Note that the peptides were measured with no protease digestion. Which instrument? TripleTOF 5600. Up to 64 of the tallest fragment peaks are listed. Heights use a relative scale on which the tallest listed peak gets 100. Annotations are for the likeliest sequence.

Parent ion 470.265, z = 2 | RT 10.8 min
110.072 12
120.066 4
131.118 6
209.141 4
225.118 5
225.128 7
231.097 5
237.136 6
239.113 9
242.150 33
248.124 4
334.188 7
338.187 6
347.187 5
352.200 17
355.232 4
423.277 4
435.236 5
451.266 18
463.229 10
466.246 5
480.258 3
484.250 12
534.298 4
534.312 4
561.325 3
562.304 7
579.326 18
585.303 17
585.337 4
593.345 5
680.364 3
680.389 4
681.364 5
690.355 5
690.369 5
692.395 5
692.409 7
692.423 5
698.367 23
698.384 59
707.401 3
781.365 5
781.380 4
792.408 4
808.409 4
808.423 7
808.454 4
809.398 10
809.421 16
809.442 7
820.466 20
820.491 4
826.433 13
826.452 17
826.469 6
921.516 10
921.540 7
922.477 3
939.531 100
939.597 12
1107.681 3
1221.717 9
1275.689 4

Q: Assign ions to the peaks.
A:
120.066,y1
248.124,y2
347.187,y3
484.250,y4
585.303,y5
698.384,y6
826.433,y7
242.150,b2
355.232,b3
593.345,b5
692.409,b6
820.466,b7
231.097,y2-NH3
466.246,y4-H2O
680.364,y6-H2O
681.364,y6-NH3
808.423,y7-H2O
809.421,y7-NH3
225.128,b2-NH3
338.187,b6-NH3^2
939.531,p
334.188,internal-LTH-H2O
352.200,internal-LTH
451.266,internal-LTHV
480.258,internal-QLTH
110.072,imm(H)

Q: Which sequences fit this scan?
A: IQLTHVQT
Conf.: 99%

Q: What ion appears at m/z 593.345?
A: That peak, m/z 593.345, is b5: the first 5 residues (IQLTH), charge 1+.

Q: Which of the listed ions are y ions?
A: y1, y2, y3, y4, y5, y6 and y7.

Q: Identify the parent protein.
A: Galectin-9B (LGALS9B, Q3B8N2), residues 349 to 356; the same sequence is also encoded elsewhere (other genes: 2).